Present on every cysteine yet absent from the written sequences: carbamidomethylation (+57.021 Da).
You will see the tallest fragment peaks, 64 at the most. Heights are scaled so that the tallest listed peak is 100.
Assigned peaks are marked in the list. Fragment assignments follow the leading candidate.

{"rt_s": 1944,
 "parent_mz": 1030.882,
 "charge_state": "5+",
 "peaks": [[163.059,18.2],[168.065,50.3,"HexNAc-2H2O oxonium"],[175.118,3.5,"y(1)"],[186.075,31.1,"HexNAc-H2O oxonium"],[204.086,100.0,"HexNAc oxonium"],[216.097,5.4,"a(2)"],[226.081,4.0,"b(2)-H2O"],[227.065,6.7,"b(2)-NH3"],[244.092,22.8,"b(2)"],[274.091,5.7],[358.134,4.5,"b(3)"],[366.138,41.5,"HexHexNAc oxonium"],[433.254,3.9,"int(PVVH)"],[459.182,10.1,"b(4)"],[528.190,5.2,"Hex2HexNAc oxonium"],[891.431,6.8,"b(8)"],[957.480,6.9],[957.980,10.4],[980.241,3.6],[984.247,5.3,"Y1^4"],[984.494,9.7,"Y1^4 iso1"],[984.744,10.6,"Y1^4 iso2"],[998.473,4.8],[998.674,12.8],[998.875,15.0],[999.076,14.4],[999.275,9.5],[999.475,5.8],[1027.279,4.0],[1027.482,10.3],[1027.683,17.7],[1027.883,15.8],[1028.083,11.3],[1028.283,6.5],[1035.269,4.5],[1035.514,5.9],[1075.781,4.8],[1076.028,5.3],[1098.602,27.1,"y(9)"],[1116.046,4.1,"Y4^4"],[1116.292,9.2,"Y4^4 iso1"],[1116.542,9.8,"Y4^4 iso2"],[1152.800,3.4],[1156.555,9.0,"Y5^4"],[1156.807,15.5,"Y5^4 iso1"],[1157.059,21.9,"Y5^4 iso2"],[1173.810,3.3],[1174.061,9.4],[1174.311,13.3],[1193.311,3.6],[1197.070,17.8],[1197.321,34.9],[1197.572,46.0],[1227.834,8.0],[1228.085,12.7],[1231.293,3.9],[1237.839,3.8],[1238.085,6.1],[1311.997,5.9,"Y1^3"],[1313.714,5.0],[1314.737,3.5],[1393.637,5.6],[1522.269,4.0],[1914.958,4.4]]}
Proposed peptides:
#1 DQNTPVVHPPPTPGSCGHGGVVNISKPSVVQLNWR, glycosylated (about 1419 Da of glycan, composition uncertain) | 0.90
Neutral mass: 5149.374 Da

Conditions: The digesting enzyme was trypsin. Fragmentation technique: HCD.